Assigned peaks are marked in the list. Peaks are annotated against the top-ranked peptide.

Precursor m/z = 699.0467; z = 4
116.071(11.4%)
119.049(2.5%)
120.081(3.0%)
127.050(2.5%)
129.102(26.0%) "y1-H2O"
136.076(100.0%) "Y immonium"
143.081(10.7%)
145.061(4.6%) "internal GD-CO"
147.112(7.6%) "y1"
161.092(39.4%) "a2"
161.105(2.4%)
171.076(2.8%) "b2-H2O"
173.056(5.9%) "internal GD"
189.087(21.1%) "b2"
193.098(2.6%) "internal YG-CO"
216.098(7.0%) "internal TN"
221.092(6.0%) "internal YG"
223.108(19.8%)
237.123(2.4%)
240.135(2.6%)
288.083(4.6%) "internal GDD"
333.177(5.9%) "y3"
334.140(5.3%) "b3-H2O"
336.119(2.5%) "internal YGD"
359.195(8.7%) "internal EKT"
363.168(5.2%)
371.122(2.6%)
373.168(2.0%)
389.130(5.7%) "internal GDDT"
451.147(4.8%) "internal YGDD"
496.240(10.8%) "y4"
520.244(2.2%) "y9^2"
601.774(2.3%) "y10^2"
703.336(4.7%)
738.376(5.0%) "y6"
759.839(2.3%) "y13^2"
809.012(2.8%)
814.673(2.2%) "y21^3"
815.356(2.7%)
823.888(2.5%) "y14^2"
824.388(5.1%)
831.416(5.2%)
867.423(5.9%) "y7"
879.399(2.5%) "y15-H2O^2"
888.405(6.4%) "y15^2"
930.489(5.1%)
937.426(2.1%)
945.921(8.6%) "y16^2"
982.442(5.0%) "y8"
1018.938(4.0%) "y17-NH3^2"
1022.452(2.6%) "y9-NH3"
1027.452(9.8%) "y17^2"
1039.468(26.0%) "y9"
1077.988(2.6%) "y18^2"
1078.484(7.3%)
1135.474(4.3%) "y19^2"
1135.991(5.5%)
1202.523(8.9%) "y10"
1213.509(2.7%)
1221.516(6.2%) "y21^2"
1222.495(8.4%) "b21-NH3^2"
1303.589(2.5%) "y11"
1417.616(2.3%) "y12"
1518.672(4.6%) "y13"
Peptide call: TSYGDDTYDEKTNTYGDENKYGEK
Confidence in the match: secure
Not ruled out: nothing close
Molecular formula: C118H169N29O50 | Theoretical neutral mass: 2792.1573 Da | Precursor mass error: +0.1 ppm | Matched intensity: 78% | Cleavages seen: 19 of 23 | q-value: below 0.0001 | Measured neutral mass: 2792.158 Da | Order not shown by the fragments: T1-S2, G4-D5, N19-K20, G22-E23

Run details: The specimen is from Solanum lycopersicum. Proteomes of tomato Micro-Tom wild type and gh3 mutant stamens are compared. Stamens from 10 mm buds were sampled under normal conditions and after 5 days of heat stress. The design tests genotype and heat effects. Sample conditions: strain: Micro-Tom; material: stamens from 10 mm floral buds. Peptides were produced with trypsin as the protease. Acquisition was done on Q Exactive.